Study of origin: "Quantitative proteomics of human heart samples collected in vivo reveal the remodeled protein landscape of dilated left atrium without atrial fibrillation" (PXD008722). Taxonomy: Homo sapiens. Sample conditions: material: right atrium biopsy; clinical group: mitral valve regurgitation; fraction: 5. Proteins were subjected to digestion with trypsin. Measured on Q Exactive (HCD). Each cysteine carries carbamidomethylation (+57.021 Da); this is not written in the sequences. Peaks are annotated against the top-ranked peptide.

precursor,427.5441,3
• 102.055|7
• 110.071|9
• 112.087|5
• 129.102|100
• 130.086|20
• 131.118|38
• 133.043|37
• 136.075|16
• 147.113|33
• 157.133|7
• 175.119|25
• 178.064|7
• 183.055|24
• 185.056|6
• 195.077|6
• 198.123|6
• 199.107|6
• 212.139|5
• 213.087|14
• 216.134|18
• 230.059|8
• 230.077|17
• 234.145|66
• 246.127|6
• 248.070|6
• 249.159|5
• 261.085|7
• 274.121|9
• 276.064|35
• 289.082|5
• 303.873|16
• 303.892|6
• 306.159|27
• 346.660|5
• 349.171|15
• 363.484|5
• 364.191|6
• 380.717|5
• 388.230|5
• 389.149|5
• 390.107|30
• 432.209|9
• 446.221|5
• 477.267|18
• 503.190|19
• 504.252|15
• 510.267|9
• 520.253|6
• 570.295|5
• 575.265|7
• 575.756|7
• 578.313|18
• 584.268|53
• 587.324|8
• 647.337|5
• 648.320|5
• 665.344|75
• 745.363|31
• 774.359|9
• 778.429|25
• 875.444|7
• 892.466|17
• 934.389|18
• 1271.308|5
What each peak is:
* 129.102 = y(1)-H2O+
* 130.086 = y(1)-NH3+
* 133.043 = imm C(cam)
* 147.113 = y(1)+
* 216.134 = y(2)-H2O+
* 230.077 = internal DN
* 234.145 = y(2)+
* 246.127 = a(2)+
* 248.070 = internal CD-CO
* 274.121 = b(2)+
* 276.064 = internal CD
* 349.171 = y(3)+
* 380.717 = y(7)-H2O++
* 389.149 = b(3)+
* 390.107 = internal CDN
* 432.209 = internal STKN(deam)
* 477.267 = y(4)+
* 503.190 = b(4)+
* 504.252 = y(9)++
* 575.265 = y(10)-H2O++
* 575.756 = y(10)-NH3++
* 578.313 = y(5)+
* 584.268 = y(10)++
* 647.337 = y(6)-H2O+
* 648.320 = y(6)-NH3+
* 665.344 = y(6)+
* 778.429 = y(7)+
* 875.444 = y(8)-NH3+
* 892.466 = y(8)+
Putative IDs:
1. LCDNLSTKN(deam)SK (0.99)
Modified residues: deamidation on N9; Formula: C51H89N15O21S; Precursor error: +2.1 ppm; Explained intensity: 65%; Bonds covered: 10 of 10; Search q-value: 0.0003; Order not fixed by the main ion series: none